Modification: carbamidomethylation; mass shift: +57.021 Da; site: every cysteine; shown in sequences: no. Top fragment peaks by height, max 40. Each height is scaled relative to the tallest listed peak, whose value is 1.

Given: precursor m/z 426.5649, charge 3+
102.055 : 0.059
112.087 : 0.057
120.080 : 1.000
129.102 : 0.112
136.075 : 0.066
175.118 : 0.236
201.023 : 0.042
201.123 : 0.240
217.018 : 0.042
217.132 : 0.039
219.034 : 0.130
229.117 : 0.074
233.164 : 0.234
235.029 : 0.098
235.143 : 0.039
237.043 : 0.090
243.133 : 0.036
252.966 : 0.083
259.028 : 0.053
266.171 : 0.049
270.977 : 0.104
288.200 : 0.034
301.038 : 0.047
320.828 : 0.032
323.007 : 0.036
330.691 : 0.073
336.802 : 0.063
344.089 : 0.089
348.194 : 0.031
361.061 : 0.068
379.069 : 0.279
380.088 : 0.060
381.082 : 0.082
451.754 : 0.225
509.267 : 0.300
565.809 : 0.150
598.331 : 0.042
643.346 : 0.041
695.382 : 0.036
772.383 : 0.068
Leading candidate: FLDIEETVRR
Confidence: confident, 99%
Modified residues: none | Chemical formula: C56H92N16O18 | Calculated mass: 1276.6776 Da | Precursor mass error: -3.7 ppm | Residues the ladder does not order: I4-E5, T7-R9
Fragment annotation:
| m/z | ion |
|---|---|
| 175.118 | y1+ |
| 266.171 | y4++ |
| 330.691 | y5++ |
| 451.754 | y7++ |
| 509.267 | y8++ |
| 565.809 | y9++ |
| 643.346 | y5-NH3+ |
| 233.164 | a2+ |
| 348.194 | a3+ |
| 201.123 | internal TV |
| 229.117 | internal LD |
| 243.133 | internal IE |
| 102.055 | E immonium |
| 112.087 | R-NH3 immonium |
| 120.080 | F immonium |

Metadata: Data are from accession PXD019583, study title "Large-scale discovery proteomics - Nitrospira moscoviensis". Origin (species): Nitrospira moscoviensis. Sample conditions: run type: fraction series; strain: M-1; genome: NZ_CP011801.1; material: cells; medium: NOB mineral salts medium with nitrite; setting: membrane bioreactor, steady state; extract: soluble protein fraction, high pH reversed-phase fractionated; fraction: high pH fraction 4. The peptides come from proteins digested with trypsin. Spectra were acquired on Q Exactive.